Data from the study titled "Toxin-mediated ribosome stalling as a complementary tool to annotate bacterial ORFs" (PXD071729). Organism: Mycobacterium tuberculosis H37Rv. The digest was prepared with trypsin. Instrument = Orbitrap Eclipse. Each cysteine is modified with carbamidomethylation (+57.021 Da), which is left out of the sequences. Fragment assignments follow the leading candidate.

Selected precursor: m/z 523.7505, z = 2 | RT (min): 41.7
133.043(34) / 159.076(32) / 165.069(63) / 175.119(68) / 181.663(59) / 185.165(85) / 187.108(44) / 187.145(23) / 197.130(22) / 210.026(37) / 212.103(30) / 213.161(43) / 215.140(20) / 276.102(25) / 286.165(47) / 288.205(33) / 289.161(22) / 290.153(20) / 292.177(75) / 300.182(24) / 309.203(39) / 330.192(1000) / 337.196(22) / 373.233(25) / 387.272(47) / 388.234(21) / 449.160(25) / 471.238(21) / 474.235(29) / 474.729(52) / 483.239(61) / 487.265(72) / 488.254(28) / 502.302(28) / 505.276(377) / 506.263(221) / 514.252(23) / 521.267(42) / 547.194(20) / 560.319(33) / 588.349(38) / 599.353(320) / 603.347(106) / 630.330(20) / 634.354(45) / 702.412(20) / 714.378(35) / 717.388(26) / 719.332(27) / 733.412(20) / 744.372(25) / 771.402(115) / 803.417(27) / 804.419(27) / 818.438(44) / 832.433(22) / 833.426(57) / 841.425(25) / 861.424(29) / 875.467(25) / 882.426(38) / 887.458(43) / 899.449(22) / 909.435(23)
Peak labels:
* 175.119 = y1
* 288.205 = y2
* 387.272 = y3
* 502.302 = y4
* 599.353 = y5
* 300.182 = y5++
* 714.378 = y6
* 771.402 = y7
* 899.449 = y8
* 276.102 = b2
* 882.426 = y8-NH3
* 212.103 = b2-CH4SO
Assignment: M[+15.9949]QGDPDVLR [0.99]
Modified residues: oxidation on M1; Elemental formula: C42H71N13O16S; Monoisotopic mass: 1045.4862 Da; Precursor mass error: +0.2 ppm; Source protein: Bacterioferritin BfrA (bfr, P9WPQ9); Residues: 1-9; Species: Mycobacterium tuberculosis; Order not shown by the fragments: none